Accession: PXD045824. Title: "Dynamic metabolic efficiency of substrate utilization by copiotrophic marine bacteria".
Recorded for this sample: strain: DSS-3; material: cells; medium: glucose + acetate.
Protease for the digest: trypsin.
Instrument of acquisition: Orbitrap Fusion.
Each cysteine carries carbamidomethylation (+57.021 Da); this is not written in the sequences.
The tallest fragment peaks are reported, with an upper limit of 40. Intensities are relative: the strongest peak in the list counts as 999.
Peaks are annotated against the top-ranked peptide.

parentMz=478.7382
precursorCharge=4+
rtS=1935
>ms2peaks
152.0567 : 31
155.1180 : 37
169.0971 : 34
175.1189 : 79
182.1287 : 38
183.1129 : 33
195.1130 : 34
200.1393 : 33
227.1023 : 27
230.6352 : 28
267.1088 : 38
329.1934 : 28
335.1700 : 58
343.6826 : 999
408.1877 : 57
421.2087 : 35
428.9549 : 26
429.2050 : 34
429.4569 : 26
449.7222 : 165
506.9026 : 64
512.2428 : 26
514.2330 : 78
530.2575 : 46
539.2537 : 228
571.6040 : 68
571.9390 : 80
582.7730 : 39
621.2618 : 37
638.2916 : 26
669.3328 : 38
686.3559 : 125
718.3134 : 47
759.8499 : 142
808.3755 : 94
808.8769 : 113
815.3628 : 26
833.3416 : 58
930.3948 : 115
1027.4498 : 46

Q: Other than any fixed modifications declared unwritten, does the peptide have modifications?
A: Nope.

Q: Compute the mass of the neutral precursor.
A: Result 1910.924 Da; calc: (m/z − 1.00728) × 4.

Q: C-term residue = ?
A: Arginine, symbol R.

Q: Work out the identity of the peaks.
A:
mz,ion
169.0971,int(AP)
175.1189,y1
182.1287,b2-H2O
183.1129,b2-NH3
195.1130,int(PP)
200.1393,b2
227.1023,int(PE)
230.6352,y3 2+
267.1088,int(HE)
335.1700,y5-NH3 2+
343.6826,y5 2+
421.2087,int(PPPE)
428.9549,y14 4+
429.2050,y14 4+ iso1
429.4569,y14 4+ iso2
449.7222,y7 2+
506.9026,y12 3+
512.2428,int(PERE)
539.2537,y13 3+
571.6040,y14 3+
571.9390,y14 3+ iso1
582.7730,y9 2+
621.2618,int(PEQHE)
638.2916,y10-NH3 2+
669.3328,y5-NH3
686.3559,y5
718.3134,int(PPEQHE)
759.8499,y12 2+
808.3755,y13 2+
808.8769,y13 2+ iso1

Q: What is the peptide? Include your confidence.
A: KAPPPEQHEPDPERER (firm)